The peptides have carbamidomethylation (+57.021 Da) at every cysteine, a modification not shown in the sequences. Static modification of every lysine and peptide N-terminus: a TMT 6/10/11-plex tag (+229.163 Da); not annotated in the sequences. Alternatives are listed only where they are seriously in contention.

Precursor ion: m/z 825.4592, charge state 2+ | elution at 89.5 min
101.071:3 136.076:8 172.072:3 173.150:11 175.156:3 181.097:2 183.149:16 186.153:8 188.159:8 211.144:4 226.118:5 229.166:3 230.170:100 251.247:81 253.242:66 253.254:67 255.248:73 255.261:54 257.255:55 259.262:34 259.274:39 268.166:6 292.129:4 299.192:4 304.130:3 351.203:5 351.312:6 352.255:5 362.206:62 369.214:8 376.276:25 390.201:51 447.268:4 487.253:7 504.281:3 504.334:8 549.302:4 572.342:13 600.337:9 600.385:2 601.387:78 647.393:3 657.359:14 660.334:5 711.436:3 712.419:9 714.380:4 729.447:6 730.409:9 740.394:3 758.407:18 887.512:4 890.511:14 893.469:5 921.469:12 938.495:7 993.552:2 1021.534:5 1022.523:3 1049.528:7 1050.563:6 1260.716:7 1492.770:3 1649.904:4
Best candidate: CPIGTYQPQK
Match probability: 0.99
Mods: only the fixed ones
Bond coverage: 9 of 9
From protein: Uncharacterized protein (MGAL_10B058600, A0A8B6F3H4)
Location: 994-1003
Species: Mytilus galloprovincialis
Fragment assignments: 101.071 imm(Q); 136.076 imm(Y); 230.170 tag ion; 268.166 int PIG; 362.206 a1; 369.214 int PIGT; 376.276 y1; 390.201 b1; 487.253 b2; 504.334 y2; 572.342 a3; 600.337 b3; 601.387 y3; 657.359 b4; 660.334 int PIGTYQ; 711.436 y4-18; 712.419 y4-17; 729.447 y4; 730.409 a5; 740.394 b5-18; 758.407 b5; 893.469 a6; 921.469 b6; 993.552 y6; 1021.534 a7; 1049.528 b7; 1260.716 y9; 1649.904 precursor

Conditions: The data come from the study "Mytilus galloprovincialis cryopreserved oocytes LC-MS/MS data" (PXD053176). Sample organism: Mytilus galloprovincialis. Sample details: material: oocytes; multiplexed conditions: seawater control, DMSO 1.5 M, ethylene glycol 1.5 M, each cryoprotectant with flash freezing or monitored slow freezing; fraction: 5. Protein cleavage by trypsin. The spectra were recorded on LTQ Orbitrap Elite.